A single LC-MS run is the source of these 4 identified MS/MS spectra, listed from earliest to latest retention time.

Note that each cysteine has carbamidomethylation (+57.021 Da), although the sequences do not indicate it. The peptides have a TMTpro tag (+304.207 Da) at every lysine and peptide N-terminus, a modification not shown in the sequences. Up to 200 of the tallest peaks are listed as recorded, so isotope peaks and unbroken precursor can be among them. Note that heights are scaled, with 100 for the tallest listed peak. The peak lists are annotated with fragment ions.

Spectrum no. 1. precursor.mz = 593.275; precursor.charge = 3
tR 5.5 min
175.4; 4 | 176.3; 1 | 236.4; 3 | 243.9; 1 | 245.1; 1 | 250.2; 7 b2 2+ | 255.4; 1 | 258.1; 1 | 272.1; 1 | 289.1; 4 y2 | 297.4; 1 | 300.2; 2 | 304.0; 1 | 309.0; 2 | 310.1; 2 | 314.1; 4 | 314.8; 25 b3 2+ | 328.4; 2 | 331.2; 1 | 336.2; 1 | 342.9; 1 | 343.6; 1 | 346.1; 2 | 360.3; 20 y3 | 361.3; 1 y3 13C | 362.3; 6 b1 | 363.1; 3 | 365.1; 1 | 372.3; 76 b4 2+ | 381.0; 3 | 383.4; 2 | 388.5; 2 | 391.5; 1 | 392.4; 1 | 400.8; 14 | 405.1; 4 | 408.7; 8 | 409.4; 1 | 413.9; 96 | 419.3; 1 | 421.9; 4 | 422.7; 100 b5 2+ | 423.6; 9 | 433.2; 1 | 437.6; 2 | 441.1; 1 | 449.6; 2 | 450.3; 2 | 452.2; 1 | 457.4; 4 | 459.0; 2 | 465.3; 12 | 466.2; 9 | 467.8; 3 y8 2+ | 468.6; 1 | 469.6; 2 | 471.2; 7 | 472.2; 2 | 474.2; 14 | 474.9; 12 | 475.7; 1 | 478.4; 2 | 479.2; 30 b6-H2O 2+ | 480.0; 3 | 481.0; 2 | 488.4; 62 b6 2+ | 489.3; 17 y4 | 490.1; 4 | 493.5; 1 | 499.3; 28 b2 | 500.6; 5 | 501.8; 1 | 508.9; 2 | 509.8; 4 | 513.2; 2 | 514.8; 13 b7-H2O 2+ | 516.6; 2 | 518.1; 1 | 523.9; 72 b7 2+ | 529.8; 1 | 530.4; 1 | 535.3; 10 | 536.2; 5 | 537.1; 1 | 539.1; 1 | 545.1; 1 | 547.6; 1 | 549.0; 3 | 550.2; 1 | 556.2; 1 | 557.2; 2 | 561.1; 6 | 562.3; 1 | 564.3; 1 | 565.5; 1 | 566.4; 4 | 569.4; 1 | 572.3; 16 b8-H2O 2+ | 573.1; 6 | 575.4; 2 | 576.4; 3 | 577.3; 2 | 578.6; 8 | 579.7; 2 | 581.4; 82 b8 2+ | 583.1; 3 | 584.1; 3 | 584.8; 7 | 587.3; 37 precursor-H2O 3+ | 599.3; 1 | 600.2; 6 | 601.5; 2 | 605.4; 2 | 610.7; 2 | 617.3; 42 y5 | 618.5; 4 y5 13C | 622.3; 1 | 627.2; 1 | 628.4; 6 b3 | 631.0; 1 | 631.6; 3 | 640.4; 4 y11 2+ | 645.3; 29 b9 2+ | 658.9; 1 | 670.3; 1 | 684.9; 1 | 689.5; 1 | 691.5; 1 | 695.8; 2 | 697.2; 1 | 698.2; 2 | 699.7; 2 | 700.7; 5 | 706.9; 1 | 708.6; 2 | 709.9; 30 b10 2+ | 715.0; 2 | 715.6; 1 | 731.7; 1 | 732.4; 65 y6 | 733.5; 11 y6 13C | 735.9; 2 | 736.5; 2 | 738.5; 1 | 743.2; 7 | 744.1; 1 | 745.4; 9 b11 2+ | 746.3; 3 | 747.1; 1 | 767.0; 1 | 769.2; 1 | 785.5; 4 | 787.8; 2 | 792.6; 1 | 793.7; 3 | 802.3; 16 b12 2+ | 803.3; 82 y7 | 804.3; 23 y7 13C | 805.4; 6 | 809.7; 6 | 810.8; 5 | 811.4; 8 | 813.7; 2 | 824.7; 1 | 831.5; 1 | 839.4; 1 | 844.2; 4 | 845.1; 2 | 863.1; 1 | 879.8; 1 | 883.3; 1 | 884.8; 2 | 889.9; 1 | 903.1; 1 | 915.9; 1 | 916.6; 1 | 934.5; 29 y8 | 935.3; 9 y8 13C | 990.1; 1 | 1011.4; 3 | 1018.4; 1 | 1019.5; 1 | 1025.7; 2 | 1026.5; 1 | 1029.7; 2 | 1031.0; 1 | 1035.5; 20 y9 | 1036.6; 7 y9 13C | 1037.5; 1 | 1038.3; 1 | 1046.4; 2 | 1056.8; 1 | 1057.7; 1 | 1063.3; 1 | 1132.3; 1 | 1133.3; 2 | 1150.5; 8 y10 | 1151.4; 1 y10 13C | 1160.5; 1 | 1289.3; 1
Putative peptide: GHEDTMADQEANR - 0.99

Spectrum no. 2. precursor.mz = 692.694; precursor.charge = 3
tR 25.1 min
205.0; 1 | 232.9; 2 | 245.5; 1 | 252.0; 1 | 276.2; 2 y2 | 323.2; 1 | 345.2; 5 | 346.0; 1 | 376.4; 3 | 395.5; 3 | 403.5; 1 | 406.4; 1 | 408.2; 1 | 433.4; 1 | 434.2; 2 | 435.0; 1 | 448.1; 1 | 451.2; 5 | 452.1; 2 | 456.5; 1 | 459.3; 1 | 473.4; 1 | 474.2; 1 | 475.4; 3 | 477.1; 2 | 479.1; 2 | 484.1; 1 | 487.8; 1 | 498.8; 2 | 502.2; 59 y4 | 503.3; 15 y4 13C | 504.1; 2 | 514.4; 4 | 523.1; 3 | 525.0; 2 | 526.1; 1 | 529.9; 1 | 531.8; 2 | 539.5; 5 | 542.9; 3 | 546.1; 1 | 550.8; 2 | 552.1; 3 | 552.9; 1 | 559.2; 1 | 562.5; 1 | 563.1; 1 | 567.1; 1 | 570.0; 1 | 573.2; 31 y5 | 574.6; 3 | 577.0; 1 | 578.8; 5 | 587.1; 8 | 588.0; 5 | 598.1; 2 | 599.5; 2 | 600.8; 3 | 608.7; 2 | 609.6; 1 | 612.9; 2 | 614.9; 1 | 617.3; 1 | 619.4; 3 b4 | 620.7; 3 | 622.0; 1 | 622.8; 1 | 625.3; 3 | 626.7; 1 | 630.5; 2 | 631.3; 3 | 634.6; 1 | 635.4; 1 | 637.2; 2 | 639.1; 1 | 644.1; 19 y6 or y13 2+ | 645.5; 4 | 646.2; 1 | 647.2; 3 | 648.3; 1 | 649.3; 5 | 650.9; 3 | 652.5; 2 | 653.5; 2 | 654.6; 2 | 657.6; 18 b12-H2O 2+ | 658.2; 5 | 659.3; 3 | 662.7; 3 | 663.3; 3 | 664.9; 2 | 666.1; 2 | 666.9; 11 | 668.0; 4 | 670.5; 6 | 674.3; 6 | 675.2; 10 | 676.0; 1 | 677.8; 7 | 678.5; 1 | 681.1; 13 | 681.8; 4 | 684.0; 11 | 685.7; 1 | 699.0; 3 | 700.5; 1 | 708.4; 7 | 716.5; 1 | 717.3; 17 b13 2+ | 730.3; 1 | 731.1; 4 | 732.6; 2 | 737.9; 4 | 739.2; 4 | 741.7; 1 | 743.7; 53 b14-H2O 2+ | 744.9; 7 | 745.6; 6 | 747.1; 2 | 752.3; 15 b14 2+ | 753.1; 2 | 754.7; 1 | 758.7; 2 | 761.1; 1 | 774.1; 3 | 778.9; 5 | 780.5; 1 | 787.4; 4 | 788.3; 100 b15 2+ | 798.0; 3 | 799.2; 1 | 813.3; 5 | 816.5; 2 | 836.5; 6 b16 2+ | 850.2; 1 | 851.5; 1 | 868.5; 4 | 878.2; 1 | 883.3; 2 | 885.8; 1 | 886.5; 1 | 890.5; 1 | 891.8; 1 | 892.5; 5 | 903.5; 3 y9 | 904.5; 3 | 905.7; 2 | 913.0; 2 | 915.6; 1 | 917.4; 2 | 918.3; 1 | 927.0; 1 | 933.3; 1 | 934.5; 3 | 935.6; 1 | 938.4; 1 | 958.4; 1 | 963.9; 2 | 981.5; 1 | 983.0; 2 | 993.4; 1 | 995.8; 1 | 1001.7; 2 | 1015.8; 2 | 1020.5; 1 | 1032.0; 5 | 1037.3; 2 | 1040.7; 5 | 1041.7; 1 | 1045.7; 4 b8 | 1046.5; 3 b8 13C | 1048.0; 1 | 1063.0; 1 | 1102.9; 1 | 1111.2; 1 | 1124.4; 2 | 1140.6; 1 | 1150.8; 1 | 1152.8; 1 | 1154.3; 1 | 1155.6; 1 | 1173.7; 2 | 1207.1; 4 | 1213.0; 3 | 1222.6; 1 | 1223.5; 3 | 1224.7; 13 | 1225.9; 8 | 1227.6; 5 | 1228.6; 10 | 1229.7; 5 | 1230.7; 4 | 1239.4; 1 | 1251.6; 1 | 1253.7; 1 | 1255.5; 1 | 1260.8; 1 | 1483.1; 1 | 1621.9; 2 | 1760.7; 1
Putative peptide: AGEGLGQQGASATAAPETR - 0.99

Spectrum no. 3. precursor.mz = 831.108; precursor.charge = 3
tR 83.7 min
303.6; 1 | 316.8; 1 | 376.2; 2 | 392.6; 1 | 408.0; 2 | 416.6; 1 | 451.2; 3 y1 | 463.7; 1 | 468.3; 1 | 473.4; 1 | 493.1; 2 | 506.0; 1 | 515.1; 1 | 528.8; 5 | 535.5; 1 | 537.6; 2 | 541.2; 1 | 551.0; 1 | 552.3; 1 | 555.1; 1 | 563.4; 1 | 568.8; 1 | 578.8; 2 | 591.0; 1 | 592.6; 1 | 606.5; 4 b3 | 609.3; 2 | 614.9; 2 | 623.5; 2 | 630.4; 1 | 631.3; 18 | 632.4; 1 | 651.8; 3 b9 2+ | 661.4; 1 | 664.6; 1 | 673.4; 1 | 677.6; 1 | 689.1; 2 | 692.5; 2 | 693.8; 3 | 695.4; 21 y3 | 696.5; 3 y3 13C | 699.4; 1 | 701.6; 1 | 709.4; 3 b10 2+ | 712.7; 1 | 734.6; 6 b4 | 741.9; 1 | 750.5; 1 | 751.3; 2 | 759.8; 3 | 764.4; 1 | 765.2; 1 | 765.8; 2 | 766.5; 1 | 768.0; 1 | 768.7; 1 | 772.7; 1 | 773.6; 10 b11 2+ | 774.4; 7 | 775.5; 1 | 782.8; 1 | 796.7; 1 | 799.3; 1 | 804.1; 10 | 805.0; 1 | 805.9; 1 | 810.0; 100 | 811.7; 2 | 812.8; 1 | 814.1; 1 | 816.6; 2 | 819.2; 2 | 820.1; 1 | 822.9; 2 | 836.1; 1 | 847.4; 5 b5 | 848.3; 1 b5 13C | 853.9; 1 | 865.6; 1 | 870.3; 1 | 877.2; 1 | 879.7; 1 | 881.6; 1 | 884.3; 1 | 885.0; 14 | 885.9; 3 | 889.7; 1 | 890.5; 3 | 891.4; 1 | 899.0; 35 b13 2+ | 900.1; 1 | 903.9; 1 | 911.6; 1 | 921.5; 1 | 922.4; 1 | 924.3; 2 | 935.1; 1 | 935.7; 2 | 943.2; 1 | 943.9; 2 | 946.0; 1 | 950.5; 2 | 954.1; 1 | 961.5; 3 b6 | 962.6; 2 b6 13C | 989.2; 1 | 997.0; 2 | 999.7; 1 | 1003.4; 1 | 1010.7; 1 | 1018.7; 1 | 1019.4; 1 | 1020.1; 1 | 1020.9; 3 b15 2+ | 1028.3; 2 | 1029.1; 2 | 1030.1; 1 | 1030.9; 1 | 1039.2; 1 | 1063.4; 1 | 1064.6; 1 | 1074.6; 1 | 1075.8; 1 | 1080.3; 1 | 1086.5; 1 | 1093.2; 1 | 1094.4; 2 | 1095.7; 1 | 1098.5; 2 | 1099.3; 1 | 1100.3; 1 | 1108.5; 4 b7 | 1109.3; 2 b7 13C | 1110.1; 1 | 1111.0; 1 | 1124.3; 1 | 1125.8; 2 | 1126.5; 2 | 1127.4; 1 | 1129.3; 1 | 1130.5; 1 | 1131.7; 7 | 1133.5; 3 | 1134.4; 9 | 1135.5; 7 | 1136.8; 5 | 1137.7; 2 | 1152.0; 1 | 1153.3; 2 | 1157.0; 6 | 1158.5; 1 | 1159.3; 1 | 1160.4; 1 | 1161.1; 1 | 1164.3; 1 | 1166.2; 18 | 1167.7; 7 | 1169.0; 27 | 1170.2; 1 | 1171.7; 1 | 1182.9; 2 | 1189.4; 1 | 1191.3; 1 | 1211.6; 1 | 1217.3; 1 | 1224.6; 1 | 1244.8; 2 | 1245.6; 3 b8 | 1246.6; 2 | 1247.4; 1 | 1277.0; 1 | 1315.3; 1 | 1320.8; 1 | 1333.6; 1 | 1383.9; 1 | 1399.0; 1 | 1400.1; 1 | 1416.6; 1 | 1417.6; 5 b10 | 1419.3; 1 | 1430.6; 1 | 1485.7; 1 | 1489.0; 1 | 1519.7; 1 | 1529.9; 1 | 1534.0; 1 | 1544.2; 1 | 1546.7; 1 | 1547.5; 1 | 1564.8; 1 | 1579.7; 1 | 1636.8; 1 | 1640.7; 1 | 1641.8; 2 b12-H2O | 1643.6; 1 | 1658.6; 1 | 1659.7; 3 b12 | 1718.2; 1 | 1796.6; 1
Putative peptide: MGLQINFHGDELHPM[Oxidation]K - 0.99

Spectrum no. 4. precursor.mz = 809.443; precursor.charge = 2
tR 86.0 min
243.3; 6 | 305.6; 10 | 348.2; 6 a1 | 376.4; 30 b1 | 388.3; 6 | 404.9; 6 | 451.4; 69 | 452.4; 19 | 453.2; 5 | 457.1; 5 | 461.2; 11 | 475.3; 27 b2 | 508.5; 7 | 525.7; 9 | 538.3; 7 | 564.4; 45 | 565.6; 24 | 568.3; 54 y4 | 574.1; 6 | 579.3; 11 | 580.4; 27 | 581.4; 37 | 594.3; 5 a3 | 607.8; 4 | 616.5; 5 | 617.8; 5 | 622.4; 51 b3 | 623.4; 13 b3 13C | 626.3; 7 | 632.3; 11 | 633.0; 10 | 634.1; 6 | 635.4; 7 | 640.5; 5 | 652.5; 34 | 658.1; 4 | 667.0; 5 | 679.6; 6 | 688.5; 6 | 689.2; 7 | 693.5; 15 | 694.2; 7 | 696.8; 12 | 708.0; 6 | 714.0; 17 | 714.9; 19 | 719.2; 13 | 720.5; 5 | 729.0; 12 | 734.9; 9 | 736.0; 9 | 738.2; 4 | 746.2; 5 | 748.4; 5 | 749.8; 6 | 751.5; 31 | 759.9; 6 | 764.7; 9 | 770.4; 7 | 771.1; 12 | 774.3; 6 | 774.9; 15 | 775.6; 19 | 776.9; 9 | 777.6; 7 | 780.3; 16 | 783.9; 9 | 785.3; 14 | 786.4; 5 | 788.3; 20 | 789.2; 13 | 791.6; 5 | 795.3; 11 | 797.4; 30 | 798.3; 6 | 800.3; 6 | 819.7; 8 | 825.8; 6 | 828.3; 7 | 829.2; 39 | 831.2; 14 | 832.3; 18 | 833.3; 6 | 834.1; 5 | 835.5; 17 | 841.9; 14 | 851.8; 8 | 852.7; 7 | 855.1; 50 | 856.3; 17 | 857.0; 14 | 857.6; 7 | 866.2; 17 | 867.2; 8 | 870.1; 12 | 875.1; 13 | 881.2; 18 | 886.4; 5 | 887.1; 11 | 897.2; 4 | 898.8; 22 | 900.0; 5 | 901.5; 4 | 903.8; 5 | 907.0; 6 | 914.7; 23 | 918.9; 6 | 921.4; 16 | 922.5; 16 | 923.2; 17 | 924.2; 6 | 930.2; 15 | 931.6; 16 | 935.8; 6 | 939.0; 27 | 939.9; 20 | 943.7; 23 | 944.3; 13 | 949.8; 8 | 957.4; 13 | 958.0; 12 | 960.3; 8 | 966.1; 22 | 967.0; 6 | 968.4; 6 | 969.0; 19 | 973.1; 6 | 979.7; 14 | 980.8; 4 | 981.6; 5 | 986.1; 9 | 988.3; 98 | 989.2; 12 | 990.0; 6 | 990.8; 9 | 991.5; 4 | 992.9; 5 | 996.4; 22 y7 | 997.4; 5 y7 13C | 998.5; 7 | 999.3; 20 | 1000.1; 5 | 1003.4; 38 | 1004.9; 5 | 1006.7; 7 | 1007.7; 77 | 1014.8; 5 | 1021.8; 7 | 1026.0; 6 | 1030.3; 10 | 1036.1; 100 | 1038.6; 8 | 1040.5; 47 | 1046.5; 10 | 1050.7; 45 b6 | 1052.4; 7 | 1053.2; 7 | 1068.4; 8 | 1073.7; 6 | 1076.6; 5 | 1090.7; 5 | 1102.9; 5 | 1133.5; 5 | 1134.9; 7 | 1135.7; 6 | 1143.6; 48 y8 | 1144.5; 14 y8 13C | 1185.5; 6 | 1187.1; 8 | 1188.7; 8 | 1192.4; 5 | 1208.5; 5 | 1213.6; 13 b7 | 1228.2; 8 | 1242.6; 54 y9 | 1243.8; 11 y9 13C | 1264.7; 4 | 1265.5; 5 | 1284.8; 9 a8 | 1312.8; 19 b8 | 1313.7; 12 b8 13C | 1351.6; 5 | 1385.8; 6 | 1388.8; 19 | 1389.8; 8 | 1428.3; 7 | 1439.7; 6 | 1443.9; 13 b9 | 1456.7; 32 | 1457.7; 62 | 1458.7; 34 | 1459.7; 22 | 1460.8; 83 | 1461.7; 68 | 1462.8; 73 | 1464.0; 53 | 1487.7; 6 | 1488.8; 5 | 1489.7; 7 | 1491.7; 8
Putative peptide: AVFWIEYVMR - 0.90

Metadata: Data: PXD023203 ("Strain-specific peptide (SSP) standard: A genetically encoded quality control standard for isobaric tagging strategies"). Sample source (organism): Mus musculus. A TMTpro 16-plex reference sample built from liver proteomes of eight genetically divergent mouse strains serves as a standard to measure reporter-ion interference, using peptides carrying strain-specific missense variants. The same mixed standard was injected in triplicate with three acquisition methods (high-resolution MS2, SPS-MS3, real-time-search MS3), each with and without FAIMS ion mobility. Recorded for this sample: material: liver; mixed channels: liver from 8 mouse strains (129S1/SvImJ, A/J, C57BL/6J, CAST/EiJ, NOD/ShiLtJ, NZO/HlLtJ, PWK/PhJ, WSB/EiJ). The digest was prepared with trypsin. Peptides were fragmented with CID and the spectra were recorded on Orbitrap Eclipse. MS2 resolution: low (0.5 m/z tolerance).